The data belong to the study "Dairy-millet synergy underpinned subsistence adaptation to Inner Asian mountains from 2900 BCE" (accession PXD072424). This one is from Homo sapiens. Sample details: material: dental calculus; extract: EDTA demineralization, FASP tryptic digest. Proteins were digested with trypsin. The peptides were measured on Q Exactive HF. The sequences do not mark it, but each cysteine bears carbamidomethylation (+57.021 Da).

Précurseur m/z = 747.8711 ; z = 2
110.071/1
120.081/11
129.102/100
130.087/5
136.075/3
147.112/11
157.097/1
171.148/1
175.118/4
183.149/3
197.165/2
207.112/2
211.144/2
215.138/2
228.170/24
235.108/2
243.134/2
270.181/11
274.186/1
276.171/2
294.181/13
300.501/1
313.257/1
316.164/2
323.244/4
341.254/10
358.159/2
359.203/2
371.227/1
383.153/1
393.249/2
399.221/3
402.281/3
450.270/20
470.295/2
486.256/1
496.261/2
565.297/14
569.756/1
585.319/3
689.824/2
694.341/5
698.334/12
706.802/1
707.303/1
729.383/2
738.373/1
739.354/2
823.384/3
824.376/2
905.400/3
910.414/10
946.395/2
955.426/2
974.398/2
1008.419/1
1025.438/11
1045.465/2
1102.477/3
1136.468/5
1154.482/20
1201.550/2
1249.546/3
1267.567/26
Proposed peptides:
  VKIEDSEEN[+0.9840]GVFK	0.99
Theoretical neutral mass: 1493.7250 Da
Share of listed intensity explained: 84%
Bond coverage: 12 of 12
Protein: Integrin-binding sialoprotein (IBSP, P21815)
Species: Homo sapiens
Matched peaks: 129.102: y1-H2O, 1267.567: y11, 228.170: b2, 450.270: y4, 1154.482: y10, 565.297: y5, 294.181: y2, 698.334: y12++, 1025.438: y9, 147.112: y1, 120.081: Imm-F, 910.414: y8, 341.254: b3, 694.341: y6, 1136.468: y10-H2O, 130.087: y1-NH3, 323.244: b3-H2O, 1102.477: b10, 585.319: b5, 1249.546: y11-H2O, 823.384: y7, 215.138: int. IE-CO, 739.354: p-NH3++, 393.249: y3, 1201.550: b11, 1045.465: b9, 470.295: b4, 243.134: int. IE, 276.171: y2-H2O, 211.144: b2-NH3, 689.824: y12-NH3++, 358.159: int. IED, 486.256: int. KIED, 1008.419: y9-NH3, 157.097: int. GV, 371.227: int. KIE, 313.257: a3